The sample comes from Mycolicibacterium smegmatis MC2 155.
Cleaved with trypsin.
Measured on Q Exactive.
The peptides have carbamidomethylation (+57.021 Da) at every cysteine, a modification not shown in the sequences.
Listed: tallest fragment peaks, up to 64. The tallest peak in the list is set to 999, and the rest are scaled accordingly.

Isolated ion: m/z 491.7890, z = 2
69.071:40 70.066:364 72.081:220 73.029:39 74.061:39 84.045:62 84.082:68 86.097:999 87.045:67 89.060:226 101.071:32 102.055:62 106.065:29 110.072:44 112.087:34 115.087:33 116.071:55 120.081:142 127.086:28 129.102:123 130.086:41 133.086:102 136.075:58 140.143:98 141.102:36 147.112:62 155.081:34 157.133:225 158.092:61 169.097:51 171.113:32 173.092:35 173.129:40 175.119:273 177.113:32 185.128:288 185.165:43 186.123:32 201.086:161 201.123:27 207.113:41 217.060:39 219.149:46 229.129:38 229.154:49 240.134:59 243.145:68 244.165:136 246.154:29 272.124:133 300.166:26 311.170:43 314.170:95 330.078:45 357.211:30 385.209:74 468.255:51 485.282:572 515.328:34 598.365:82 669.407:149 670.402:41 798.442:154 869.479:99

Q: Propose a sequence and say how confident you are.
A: IAEALPAAAR
Chance of being right: 99%
Also possible: n/a

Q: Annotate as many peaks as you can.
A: 175.119 [y1]; 246.154 [y2]; 485.282 [y5]; 243.145 [y5²⁺]; 598.365 [y6]; 669.407 [y7]; 798.442 [y8]; 869.479 [y9]; 185.128 [b2]; 314.170 [b3]; 385.209 [b4]; 158.092 [y1-NH3]; 229.129 [y2-NH3]; 300.166 [y3-NH3]; 468.255 [y5-NH3]; 157.133 [a2]; 357.211 [a4]; 141.102 [int(PA-CO)]; 169.097 [int(PA)]; 173.092 [int(AE-CO)]; 201.086 [int(AE)]; 240.134 [int(PAA)]; 272.124 [int(AEA)]; 311.170 [int(PAAA)]; 70.066 [imm P]; 84.045 [imm E-H2O]; 86.097 [imm L/I]; 102.055 [imm E]; 112.087 [imm R-NH3]

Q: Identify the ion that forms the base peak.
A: Identity of m/z 86.097: imm L/I - the immonium ion of leucine or isoleucine.

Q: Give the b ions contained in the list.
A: b2, b3 and b4.

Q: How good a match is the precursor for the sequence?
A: We calculate m/z 491.7876, so the error is +2.8 ppm.